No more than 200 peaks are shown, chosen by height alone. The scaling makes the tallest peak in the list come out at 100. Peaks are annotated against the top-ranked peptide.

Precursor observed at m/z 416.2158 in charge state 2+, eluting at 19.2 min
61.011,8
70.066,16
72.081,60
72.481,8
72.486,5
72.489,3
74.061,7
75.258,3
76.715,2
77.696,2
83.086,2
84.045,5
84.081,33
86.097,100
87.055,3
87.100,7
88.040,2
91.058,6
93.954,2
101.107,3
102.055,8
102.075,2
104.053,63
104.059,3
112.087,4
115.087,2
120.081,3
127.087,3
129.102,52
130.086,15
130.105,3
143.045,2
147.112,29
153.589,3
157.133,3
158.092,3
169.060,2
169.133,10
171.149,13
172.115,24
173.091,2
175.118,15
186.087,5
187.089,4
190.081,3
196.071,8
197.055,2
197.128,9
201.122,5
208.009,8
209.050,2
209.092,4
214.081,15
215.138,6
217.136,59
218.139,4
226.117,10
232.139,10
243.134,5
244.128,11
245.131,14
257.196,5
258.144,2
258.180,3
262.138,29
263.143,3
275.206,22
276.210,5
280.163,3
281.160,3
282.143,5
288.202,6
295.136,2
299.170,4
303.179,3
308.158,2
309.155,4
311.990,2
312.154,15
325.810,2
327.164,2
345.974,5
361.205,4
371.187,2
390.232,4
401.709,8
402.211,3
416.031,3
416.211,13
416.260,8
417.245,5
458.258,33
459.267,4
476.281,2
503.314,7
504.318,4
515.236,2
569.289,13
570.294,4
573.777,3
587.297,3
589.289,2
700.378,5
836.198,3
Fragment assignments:
- y1, 147.112
- y2, 262.138
- y3, 361.205
- y4, 458.258
- y5, 587.297
- y6, 700.378
- b2, 245.131
- y1-H2O, 129.102
- y1-NH3, 130.086
- y2-H2O, 244.128
- y5-H2O, 569.289
- a2, 217.136
- PV-CO internal, 169.133
- PV internal, 197.128
- LE-CO internal, 215.138
- LE internal, 243.134
- PVD internal, 312.154
- immonium P, 70.066
- immonium V, 72.081
- immonium E-H2O, 84.045
- immonium K-NH3, 84.081
- immonium L/I, 86.097
- immonium D, 88.040
- immonium K, 101.107
- immonium E, 102.055
- immonium M, 104.053
- immonium L/I 13C, 87.100
- y1-H2O 13C, 130.105
- a2 13C, 218.139
- y2 13C, 263.143
- y5-H2O 13C, 570.294
Candidate peptides:
1. MLEPVDK: very high
PTMs: none; Molecular formula: C36H62N8O12S; Calculated mass: 830.4208 Da; Mass error: -4.5 ppm; Share of listed intensity explained: 63%; Backbone bonds with an ion: 6 of 6; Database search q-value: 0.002; Protein: Branched-chain-amino-acid aminotransferase (ilvE, A0A0K2GA12); Protein positions: 1-7

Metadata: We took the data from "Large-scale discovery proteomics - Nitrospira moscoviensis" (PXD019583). Species of origin: Nitrospira moscoviensis. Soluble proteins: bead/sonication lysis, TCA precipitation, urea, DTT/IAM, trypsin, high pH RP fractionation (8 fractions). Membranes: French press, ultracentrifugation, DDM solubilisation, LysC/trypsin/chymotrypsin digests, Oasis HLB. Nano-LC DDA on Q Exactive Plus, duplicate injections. Recorded for this sample: run type: fraction series; strain: M-1; genome: NZ_CP011801.1; material: cells; medium: NOB mineral salts medium with nitrite; setting: membrane bioreactor, steady state; extract: soluble protein fraction, high pH reversed-phase fractionated; fraction: high pH fraction 1. Digestion enzyme: trypsin.